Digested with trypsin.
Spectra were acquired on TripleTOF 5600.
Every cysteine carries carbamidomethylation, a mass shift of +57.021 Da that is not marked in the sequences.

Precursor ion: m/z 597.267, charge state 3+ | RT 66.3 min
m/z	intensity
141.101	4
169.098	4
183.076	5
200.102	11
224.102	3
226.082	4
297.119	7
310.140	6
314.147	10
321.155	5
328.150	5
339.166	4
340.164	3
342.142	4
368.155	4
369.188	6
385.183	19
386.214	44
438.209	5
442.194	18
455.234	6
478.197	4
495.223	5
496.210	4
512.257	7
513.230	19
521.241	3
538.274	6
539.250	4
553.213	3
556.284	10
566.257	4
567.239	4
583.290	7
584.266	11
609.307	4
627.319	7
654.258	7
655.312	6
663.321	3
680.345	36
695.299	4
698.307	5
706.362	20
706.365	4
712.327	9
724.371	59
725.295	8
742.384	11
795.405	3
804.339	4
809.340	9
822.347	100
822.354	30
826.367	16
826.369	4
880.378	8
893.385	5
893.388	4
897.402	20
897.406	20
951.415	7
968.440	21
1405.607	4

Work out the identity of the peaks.
386.214  y_4
553.213  y_5
654.258  y_6
725.295  y_7
822.354  y_8
893.388  y_9
1405.607  y_14
200.102  b_2
314.147  b_3
385.183  b_4
583.290  b_6
712.327  b_7
826.369  b_8
897.406  b_9
968.440  b_10
369.188  y_4-NH3
455.234  y_5-H3PO4
556.284  y_6-H3PO4
627.319  y_7-H3PO4
724.371  y_8-H3PO4
804.339  y_8-H2O
795.405  y_9-H3PO4
183.076  b_2-NH3
297.119  b_3-NH3
368.155  b_4-NH3
566.257  b_6-NH3
695.299  b_7-NH3
809.340  b_8-NH3
880.378  b_9-NH3
951.415  b_10-NH3
141.101  AP-CO internal
169.098  AP internal
310.140  PTE-H2O internal
328.150  PTE internal
442.194  PTEN internal
513.230  PTENA internal
584.266  PTENAA internal

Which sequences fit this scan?
AQNAPTENAAPATS[Phospho]PGGR
Confidence in the match: secure

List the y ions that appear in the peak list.
y4, y5, y6, y7, y8, y9 and y14.

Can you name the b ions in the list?
b2, b3, b4, b6, b7, b8, b9 and b10.